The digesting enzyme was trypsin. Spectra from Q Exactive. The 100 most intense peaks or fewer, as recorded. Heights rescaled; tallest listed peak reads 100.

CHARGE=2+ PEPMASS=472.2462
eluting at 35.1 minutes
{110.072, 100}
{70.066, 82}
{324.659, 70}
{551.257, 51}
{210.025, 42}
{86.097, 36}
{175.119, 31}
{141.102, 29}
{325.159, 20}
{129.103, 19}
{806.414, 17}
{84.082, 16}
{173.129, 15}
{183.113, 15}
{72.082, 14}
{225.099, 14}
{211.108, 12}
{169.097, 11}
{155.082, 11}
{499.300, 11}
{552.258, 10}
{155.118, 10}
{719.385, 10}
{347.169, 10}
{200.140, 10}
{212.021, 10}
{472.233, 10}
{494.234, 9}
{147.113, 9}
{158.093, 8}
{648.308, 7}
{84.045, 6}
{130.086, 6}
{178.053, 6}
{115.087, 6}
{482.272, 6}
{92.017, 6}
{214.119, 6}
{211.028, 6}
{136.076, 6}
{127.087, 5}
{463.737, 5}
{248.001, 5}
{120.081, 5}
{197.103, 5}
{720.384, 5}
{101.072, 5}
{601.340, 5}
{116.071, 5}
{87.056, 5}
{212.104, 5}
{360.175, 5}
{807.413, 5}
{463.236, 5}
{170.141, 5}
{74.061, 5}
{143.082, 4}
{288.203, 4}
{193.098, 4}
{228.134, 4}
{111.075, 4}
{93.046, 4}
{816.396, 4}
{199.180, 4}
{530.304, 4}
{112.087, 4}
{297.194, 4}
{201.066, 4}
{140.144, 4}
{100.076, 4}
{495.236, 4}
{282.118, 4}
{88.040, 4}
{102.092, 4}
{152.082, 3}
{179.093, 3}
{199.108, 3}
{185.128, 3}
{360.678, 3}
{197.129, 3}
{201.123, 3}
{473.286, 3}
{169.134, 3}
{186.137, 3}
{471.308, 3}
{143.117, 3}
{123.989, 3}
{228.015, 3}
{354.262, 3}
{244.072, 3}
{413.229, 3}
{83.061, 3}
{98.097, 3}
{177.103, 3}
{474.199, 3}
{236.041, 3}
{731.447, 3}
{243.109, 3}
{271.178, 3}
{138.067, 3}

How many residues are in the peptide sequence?
9 residues long.

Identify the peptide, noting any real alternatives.
HSGYPGGLR
Confidence: 90%
Lower-ranked matches: none close

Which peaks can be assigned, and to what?
- y1+, 175.119
- y2+, 288.203
- y5+, 499.300
- y7+, 719.385
- y8+, 806.414
- b2+, 225.099
- b3+, 282.118
- y1-NH3+, 158.093
- y2-NH3+, 271.178
- y5-NH3+, 482.272
- a2+, 197.103
- p-H2O++, 463.236
- internal PGG, 212.104
- internal GGL, 228.134
- immonium P, 70.066
- immonium L/I, 86.097
- immonium H, 110.072
- immonium R-NH3, 112.087
- immonium Y, 136.076
- immonium H M+1, 111.075
- p-H2O++ M+1, 463.737
- y7+ M+1, 720.384
- y8+ M+1, 807.413

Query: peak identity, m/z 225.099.
The peak at m/z 225.099 belongs to b2+, i.e. the first 2 residues (HS), charge 1+.

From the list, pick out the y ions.
y1, y2, y5, y7 and y8.

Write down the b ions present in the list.
b2 and b3.

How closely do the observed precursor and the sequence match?
A theoretical m/z of 472.2409 puts the error at +11.3 ppm.